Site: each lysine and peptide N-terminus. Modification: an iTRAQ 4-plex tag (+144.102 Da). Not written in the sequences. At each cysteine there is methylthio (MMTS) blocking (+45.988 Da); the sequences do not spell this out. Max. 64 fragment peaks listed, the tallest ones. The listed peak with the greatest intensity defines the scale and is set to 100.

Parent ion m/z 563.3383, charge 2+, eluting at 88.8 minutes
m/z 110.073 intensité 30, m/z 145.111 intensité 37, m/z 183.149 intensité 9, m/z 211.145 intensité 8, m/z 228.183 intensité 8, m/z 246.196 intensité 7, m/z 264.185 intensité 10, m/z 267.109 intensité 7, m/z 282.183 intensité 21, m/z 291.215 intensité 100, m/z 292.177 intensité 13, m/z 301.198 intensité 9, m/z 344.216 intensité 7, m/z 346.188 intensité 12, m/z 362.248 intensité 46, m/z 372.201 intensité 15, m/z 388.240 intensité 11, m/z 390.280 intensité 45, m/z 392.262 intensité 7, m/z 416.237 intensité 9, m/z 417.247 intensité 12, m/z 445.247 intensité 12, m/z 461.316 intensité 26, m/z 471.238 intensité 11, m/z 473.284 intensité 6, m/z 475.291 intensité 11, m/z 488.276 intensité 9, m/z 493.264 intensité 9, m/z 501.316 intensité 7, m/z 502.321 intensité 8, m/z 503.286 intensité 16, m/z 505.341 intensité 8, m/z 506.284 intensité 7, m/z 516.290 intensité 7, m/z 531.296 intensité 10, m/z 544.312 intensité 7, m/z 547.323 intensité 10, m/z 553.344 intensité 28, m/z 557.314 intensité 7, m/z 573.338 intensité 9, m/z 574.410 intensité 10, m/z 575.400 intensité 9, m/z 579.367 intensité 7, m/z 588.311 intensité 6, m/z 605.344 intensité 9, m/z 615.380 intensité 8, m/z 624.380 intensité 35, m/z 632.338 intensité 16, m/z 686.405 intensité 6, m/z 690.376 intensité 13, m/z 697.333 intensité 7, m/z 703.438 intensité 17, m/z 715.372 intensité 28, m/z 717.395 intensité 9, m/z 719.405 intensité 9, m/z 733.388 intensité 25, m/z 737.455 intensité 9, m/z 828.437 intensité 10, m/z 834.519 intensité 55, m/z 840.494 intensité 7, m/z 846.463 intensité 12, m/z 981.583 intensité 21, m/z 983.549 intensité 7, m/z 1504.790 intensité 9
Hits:
* FPLAYVK (uncertain, 50%)
* FPIAYVK (uncertain, 50%)
These differ only by I and L, which have the same mass.
Annotation, taking the likeliest candidate: {"291.215": "y1", "834.519": "y6", "390.280": "y2", "145.111": "whole tag", "624.380": "y4", "553.344": "y3", "282.183": "int. PLA", "292.177": "b1", "264.185": "a1", "737.455": "y5", "502.321": "b3", "544.312": "int. PLAYV"}

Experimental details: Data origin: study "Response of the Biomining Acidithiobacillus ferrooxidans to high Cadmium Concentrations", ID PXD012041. The sample was taken from Acidithiobacillus ferrooxidans ATCC 53993. Sample conditions: strain: ATCC 53993; material: cells; itraq mix: control (114), adapted to 100 mM CdSO4 (115), 60 min shock in 75 mM CdSO4 (116). Digestion protease: trypsin. Acquisition was done on TripleTOF 5600.